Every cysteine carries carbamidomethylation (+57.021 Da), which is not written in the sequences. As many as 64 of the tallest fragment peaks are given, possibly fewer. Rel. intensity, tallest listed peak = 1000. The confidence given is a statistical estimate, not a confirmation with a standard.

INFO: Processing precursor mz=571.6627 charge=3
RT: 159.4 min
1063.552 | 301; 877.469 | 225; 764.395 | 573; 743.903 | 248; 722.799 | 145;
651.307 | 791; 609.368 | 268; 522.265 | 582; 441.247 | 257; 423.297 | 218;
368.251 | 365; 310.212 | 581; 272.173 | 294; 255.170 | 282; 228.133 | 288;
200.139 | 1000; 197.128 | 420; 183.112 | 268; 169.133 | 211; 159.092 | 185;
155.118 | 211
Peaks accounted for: 272.173 is y2 +PR, 522.265 is y4 +SY, 651.307 is y5 +E, 764.395 is y6 +L, 877.469 is y7 +L, 1063.552 is y8 +W, 228.133 is b2 +NI, 200.139 is a2, 169.133 is int PV-CO, 197.128 is int PV, 310.212 is int IPV, 423.297 is int IPVI, 159.092 is imm W
Top hit: NIPVIIWLLESYPR
Chance of being right: 99%
Runners-up: none found
PTMs: none
Calculated monoisotopic mass: 1711.9661 Da
Precursor error: +0.1 ppm
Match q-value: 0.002
Protein: Protein ELC (ELC, Q9LHG8)
Protein positions: 85-98
Species: Arabidopsis thaliana
Observed mass: 1711.966 Da
Termini: one end was not made by the enzyme
Residues the ladder does not order: N1-I2, P3-I6, S11-Y12, P13-R14

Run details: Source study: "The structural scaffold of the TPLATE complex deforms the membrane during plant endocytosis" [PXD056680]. The biological source of the sample is Arabidopsis thaliana. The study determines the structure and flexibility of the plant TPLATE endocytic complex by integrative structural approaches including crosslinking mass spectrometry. Proteolysis was carried out with trypsin.